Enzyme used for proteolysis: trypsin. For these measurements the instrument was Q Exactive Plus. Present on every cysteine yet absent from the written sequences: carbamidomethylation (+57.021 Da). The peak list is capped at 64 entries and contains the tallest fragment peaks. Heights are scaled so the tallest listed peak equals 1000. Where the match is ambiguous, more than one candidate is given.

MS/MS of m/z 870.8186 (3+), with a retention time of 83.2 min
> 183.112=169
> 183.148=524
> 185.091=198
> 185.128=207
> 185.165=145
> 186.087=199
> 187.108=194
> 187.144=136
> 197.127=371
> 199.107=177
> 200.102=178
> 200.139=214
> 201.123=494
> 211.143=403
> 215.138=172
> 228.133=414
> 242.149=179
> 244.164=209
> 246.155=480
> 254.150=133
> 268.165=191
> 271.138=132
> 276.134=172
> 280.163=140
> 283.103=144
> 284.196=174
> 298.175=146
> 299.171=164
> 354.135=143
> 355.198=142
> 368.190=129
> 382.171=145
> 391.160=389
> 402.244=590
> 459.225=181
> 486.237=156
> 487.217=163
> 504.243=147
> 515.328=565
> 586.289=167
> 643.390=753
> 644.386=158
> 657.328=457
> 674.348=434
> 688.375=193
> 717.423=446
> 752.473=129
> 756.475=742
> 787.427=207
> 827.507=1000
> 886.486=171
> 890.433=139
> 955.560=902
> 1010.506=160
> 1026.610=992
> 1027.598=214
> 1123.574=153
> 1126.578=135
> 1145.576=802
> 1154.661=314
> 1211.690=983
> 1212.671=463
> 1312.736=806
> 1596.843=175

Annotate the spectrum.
[(246.155, "y2 +AR"), (402.244, "y4 +GV"), (515.328, "y5 +L"), (643.390, "y6 +Q"), (756.475, "y7 +I"), (827.507, "y8 +A"), (955.560, "y9 +Q"), (1026.610, "y10 +A"), (1154.661, "y11 +Q"), (1211.690, "y12 +G"), (1312.736, "y13 +T"), (276.134, "b2 +QF"), (391.160, "b3 +D"), (504.243, "b4 +I"), (674.348, "b6 +VA"), (787.427, "b7 +L"), (486.237, "b4-H2O"), (487.217, "b4-NH3"), (586.289, "b5-NH3"), (657.328, "b6-NH3"), (185.128, "int. AL"), (186.087, "int. QG"), (187.144, "int. LT-CO"), (197.127, "int. LT-H2O"), (200.102, "int. QA"), (200.139, "int. VQ-CO"), (215.138, "int. LT"), (228.133, "int. VQ"), (242.149, "int. IQ"), (271.138, "int. AQA"), (284.196, "int. IVA"), (299.171, "int. QLG")]

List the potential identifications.
QFDIVALVQGGGLTGQAQAIQLGVAR (secure, 99%)

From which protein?
Small ribosomal subunit protein uS9c (rps9, A0T0K2), residues 68 to 93.